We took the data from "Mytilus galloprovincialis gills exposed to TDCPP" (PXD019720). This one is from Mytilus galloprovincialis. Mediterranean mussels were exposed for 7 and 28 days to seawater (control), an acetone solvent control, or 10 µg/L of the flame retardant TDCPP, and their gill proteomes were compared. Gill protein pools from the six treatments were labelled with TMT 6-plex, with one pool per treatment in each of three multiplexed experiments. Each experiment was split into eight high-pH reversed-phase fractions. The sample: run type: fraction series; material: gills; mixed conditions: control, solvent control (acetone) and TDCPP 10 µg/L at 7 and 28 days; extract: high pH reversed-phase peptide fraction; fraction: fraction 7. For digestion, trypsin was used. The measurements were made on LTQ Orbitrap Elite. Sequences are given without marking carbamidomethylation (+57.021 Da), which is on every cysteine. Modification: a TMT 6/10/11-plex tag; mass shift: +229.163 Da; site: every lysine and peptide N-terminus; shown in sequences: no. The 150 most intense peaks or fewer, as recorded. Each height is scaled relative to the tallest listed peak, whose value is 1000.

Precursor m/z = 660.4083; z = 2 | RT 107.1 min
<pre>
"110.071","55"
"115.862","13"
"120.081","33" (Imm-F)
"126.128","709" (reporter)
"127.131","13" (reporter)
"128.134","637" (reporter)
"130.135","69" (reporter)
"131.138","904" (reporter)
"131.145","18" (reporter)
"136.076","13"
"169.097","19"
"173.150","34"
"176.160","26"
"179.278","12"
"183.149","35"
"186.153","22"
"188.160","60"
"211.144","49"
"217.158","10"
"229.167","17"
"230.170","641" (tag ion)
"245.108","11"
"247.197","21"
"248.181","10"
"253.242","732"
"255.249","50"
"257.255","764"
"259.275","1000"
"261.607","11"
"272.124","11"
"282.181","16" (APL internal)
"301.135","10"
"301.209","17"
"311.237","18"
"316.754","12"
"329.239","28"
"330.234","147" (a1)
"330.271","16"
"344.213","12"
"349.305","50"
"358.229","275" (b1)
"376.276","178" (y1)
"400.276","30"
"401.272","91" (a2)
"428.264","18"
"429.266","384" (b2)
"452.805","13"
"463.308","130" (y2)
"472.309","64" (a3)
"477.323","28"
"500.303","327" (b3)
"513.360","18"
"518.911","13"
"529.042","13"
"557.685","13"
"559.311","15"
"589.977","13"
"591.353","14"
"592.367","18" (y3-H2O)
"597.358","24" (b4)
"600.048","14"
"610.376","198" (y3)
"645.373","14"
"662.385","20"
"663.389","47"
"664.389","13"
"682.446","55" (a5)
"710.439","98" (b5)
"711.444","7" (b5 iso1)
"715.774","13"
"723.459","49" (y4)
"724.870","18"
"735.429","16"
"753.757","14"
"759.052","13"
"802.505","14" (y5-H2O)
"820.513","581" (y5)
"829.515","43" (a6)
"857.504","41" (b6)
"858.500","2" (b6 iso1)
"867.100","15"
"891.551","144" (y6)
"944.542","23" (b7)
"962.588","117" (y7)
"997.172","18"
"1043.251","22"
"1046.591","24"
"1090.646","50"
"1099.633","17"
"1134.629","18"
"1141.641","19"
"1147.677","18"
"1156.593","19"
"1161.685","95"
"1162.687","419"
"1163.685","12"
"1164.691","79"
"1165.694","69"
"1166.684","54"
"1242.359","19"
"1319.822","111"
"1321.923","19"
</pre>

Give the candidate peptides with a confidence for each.
QAAPLFSK
Certainty: firm, 99%

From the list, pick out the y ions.
y1, y2, y3, y4, y5, y6 and y7.

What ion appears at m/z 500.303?
Ion: b3. m/z: 500.303. Corresponds to the first 3 residues (QAA), charge 1+.

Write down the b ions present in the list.
b1, b2, b3, b4, b5, b6 and b7.

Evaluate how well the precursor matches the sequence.
The error is +0.4 ppm, given a calculated m/z of 660.4080.